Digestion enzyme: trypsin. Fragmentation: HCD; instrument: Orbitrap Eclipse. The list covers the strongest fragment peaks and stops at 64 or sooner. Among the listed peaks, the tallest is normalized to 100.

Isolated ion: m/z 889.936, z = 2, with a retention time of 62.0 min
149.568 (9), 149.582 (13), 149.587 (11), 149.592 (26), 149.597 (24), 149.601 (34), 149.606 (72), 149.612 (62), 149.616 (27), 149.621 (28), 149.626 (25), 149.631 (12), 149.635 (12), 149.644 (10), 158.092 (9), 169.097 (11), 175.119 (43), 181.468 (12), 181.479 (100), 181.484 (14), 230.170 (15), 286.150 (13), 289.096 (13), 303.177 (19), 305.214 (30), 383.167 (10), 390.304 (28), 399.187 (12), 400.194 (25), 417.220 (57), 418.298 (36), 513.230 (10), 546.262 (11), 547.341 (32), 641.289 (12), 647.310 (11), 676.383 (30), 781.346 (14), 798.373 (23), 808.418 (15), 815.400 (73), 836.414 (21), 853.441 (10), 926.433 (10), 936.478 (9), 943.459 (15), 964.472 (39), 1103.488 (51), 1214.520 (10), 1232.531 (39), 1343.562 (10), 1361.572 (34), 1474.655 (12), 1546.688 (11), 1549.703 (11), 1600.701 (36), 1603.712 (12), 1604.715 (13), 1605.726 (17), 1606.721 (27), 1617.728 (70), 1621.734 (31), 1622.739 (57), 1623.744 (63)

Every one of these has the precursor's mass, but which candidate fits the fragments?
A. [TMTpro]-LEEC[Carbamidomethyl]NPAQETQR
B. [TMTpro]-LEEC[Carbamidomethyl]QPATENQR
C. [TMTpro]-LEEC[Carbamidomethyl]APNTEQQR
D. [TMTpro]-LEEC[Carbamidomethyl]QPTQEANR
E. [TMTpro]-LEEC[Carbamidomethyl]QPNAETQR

[TMTpro]-LEEC[Carbamidomethyl]QPATENQR, choice B. b and y ions matched to peaks: 10 for A, 15 for B, 10 for C, 11 for D and 12 for E.

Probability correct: 0.99
What each peak is:
175.119: y1
303.177: y2
417.220: y3
546.262: y4
647.310: y5
815.400: y7
943.459: y8
1103.488: y9
1232.531: y10
1361.572: y11
418.298: b1
547.341: b2
676.383: b3
836.414: b4
964.472: b5
158.092: y1-17
286.150: y2-17
400.194: y3-17
798.373: y7-17
926.433: y8-17
1214.520: y10-18
1343.562: y11-18
390.304: a1
808.418: a4
936.478: a5
399.187: PATE internal
513.230: PATEN internal
641.289: PATENQ internal
305.214: whole tag